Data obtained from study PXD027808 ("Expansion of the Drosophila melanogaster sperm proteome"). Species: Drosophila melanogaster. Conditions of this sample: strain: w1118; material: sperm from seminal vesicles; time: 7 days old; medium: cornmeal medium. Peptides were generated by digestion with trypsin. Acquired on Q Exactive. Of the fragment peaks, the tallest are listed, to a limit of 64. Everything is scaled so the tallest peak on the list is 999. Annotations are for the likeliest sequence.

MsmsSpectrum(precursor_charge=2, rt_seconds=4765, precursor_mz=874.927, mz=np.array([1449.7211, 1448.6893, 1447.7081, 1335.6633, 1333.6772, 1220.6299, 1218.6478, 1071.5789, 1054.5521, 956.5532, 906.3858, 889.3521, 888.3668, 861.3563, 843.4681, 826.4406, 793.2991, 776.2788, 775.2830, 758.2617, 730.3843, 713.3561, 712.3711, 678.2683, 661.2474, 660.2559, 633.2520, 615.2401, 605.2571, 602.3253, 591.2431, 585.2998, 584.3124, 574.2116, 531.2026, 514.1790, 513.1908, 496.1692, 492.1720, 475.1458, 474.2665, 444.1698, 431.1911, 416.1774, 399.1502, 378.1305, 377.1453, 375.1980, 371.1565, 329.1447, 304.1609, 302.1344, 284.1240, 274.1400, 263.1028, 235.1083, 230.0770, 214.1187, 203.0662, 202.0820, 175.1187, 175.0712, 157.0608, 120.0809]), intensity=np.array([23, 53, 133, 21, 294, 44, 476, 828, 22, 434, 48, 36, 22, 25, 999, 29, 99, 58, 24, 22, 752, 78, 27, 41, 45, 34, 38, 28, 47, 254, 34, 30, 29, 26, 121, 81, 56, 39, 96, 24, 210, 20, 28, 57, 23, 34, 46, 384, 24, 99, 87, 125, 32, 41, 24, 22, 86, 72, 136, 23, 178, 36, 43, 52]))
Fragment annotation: {"y1 +R": 175.12, "y2 +E": 304.16, "y3 +A": 375.20, "y4 +V": 474.27, "y5 +Q": 602.33, "y6 +Q": 730.38, "y7 +I": 843.47, "y8 +I": 956.55, "y9 +D": 1071.58, "y10 +F": 1218.65, "y11 +D": 1333.68, "y12 +N": 1447.71, "b2 +SD": 203.07, "b3 +V": 302.13, "b4 +N": 416.18, "b5 +D": 531.20, "b6 +F": 678.27, "b7 +D": 793.30, "b8 +I": 906.39, "y5-H2O": 584.31, "y5-NH3": 585.30, "y6-H2O": 712.37, "y6-NH3": 713.36, "y7-NH3": 826.44, "y9-NH3": 1054.55, "b3-H2O": 284.12, "b4-NH3": 399.15, "b5-H2O": 513.19, "b5-NH3": 514.18, "b6-H2O": 660.26, "b6-NH3": 661.25, "b7-H2O": 775.28, "b7-NH3": 776.28, "b8-H2O": 888.37, "b8-NH3": 889.35, "a2": 175.07, "a3": 274.14, "internal-ND-CO": 202.08, "internal-VN": 214.12, "internal-ND": 230.08, "internal-DF-CO": 235.11, "internal-DF": 263.10, "internal-DVN": 329.14, "internal-NDF": 377.15, "internal-DFD": 378.13, "internal-DVND": 444.17, "internal-NDFD": 492.17, "imm(F)": 120.08}
Possible peptides:
1. SDVNDFDIIQQVAER - 99%
Elemental formula: C74H117N21O28; Monoisotopic mass: 1747.8377 Da; Matched intensity: 93%; Bond coverage: 13 of 14; From protein: MIP05510p (CG12973, Q9VP43); Taxon: Drosophila melanogaster